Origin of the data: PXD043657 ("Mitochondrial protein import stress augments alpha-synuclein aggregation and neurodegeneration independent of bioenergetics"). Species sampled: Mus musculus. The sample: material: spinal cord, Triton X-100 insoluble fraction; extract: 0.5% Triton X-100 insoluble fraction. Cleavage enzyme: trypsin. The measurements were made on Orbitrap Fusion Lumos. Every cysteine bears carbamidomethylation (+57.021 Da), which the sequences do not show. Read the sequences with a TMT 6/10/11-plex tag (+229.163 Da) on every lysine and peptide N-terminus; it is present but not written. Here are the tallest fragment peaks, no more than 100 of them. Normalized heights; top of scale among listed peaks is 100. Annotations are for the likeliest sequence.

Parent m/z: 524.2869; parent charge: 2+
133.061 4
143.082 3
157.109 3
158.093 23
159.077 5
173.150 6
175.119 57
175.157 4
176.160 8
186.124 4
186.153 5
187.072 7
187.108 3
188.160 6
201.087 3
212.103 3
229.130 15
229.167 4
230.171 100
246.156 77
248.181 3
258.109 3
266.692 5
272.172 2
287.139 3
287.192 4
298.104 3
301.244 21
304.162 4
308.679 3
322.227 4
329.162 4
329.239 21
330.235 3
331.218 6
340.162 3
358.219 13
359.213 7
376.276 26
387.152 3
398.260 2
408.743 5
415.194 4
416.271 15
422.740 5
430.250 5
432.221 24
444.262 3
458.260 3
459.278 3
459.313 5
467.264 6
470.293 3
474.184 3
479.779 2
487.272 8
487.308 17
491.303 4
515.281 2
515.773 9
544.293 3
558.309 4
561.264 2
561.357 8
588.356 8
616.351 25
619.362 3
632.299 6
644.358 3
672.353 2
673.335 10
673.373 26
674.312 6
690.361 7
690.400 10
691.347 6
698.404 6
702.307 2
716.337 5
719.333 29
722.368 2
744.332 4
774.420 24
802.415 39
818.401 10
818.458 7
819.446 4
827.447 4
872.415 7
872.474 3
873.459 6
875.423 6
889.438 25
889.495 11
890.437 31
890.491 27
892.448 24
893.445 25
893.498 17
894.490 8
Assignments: y1 (175.12) | y2 (246.16) | y4 (432.22) | y5 (561.26) | y6 (632.30) | y7 (719.33) | b1 (329.24) | b2 (416.27) | b3 (487.31) | b4 (616.35) | b5 (673.37) | b6 (802.42) | b7 (873.46) | y1-H2O (157.11) | y1-NH3 (158.09) | y2-NH3 (229.13) | y4-NH3 (415.19) | y7-NH3 (702.31) | b2-H2O (398.26) | a1 (301.24) | a3 (459.31) | a4 (588.36) | a6 (774.42) | prec-H2O^2+ (515.28) | prec-NH3^2+ (515.77) | internal SA (159.08) | internal EG (187.07) | internal AE (201.09) | internal AEG (258.11) | internal AEGE (387.15) | whole tag (230.17)
Best candidate: VSAEGEAR
Confidence: 0.99
Calculated mass: 1046.5559 Da; Precursor mass error: +3.2 ppm; Cleavages seen: 7 of 7; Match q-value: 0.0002; Precursor neutral mass: 1046.559 Da